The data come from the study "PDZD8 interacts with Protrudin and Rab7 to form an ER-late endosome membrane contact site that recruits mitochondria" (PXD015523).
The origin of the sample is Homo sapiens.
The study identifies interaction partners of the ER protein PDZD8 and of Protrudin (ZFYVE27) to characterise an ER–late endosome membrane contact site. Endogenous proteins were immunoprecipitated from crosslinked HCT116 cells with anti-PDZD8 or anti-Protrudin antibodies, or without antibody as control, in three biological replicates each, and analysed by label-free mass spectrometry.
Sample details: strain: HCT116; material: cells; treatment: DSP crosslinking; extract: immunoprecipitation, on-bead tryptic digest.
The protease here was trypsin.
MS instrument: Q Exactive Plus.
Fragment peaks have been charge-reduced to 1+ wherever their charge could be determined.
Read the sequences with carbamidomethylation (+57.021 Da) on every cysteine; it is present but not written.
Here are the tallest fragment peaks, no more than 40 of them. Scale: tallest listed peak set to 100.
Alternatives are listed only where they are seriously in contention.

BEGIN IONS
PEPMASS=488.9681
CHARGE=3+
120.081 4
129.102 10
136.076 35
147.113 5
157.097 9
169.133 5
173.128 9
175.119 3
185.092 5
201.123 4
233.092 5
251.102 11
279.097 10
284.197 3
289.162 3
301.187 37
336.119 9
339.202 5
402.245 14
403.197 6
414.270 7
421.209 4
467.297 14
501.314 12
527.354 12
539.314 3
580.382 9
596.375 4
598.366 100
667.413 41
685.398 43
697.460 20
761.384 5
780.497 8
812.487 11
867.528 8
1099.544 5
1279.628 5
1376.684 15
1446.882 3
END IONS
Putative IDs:
1. GIIQKIVDSHKVK (prob. 0.85)
Theoretical neutral mass: 1463.8824 Da | Bond coverage: 3 of 12 | Protein's organism: Homo sapiens | Measured neutral mass: 1463.882 Da | Order not shown by the fragments: G1-I3, Q4-D8, S9-V12
What each peak is:
147.113 → y1
598.366 → y5
284.197 → b3
867.528 → b8
129.102 → y1-H2O